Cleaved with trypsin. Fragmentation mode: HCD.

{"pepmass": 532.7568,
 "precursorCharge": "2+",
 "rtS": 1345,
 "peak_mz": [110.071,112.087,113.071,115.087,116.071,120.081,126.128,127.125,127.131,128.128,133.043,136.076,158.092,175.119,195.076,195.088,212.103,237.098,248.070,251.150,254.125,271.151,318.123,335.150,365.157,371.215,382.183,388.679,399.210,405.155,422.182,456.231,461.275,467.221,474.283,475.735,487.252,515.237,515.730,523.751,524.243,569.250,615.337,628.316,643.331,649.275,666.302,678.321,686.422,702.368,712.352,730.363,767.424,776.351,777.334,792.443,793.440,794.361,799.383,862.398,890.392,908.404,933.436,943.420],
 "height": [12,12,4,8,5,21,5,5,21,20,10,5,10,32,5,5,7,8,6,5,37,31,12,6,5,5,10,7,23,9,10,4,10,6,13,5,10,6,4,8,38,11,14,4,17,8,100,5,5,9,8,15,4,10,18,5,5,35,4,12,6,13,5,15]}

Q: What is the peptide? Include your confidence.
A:
1) NRQPFSC(+57.02)R 0.99

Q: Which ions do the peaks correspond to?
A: 175.119 [y1], 335.150 [y2], 422.182 [y3], 569.250 [y4], 666.302 [y5], 794.361 [y6], 475.735 [y7++], 271.151 [b2], 399.210 [b3], 643.331 [b5], 730.363 [b6], 890.392 [b7], 158.092 [y1-NH3], 318.123 [y2-NH3], 405.155 [y3-NH3], 649.275 [y5-NH3], 776.351 [y6-H2O], 777.334 [y6-NH3], 388.679 [y6-H2O++], 933.436 [y7-NH3], 467.221 [y7-NH3++], 254.125 [b2-NH3], 382.183 [b3-NH3], 712.352 [b6-H2O], 371.215 [a3], 615.337 [a5], 702.368 [a6], 862.398 [a7], 523.751 [p-H2O++], 524.243 [p-NH3++], 248.070 [internal SC(+57.02)], 112.087 [imm R-NH3], 120.081 [imm F], 133.043 [imm C(cam)]